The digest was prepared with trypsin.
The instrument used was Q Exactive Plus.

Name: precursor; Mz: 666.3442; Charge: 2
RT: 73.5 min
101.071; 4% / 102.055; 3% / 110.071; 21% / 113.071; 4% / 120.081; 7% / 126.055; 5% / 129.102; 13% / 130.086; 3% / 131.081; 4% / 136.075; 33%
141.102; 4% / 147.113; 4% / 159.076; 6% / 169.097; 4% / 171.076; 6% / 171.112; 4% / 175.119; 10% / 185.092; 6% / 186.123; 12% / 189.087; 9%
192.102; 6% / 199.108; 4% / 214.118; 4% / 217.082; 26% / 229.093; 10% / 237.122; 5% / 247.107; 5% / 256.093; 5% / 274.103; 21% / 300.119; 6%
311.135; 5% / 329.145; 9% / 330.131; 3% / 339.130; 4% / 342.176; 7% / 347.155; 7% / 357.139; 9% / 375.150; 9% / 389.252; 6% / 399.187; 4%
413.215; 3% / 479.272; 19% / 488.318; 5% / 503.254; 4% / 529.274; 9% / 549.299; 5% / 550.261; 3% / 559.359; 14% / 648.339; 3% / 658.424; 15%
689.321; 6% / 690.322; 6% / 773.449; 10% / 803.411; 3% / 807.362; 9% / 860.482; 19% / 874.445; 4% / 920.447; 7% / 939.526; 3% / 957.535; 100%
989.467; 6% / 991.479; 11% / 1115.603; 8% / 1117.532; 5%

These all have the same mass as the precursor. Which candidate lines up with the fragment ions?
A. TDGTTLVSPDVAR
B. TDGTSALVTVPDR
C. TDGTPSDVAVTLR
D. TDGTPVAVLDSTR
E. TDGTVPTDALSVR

Answer: C
b and y ions matched to peaks: 7 for A, 7 for B, 13 for C, 8 for D and 7 for E.

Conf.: secure
Fragment ions: {"175.119": "y1", "389.252": "y3", "488.318": "y4", "559.359": "y5", "658.424": "y6", "773.449": "y7", "860.482": "y8", "957.535": "y9", "479.272": "y9++", "1115.603": "y11", "217.082": "b2", "274.103": "b3", "375.150": "b4", "939.526": "y9-H2O", "549.299": "y11-H2O++", "256.093": "b3-H2O", "357.139": "b4-H2O", "189.087": "a2", "347.155": "a4", "131.081": "internal GT-CO", "159.076": "internal GT", "171.112": "internal VA", "185.092": "internal PS", "199.108": "internal TP", "300.119": "internal PSD", "399.187": "internal PSDV"}